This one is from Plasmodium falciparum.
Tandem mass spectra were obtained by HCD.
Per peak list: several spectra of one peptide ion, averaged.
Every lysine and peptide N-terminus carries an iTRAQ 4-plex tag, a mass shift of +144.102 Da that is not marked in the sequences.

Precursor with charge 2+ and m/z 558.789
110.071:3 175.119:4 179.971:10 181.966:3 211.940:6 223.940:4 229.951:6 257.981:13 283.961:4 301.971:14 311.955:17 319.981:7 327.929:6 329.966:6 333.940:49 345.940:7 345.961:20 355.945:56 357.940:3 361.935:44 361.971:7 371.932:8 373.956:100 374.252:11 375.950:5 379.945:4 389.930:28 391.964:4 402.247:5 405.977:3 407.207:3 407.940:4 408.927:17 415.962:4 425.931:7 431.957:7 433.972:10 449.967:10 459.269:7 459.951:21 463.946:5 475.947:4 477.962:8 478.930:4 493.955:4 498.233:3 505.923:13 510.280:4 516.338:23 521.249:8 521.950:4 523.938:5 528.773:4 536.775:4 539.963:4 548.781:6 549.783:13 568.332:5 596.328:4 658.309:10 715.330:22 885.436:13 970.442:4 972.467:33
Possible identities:
1. SGIGHNMTR: 90%
PTMs: only the fixed ones | Elemental formula: C42[13C]3H77N16[15N]O14S | Monoisotopic mass: 1115.5628 Da | Matched intensity: 14%
Peak labels:
715.330: y6
549.783: prec-H2O^2+
885.436: y8
374.252: a3
658.309: y5
521.249: y4
459.269: b4
402.247: b3
568.332: a5
596.328: b5
175.119: y1
407.207: y3
110.071: imm H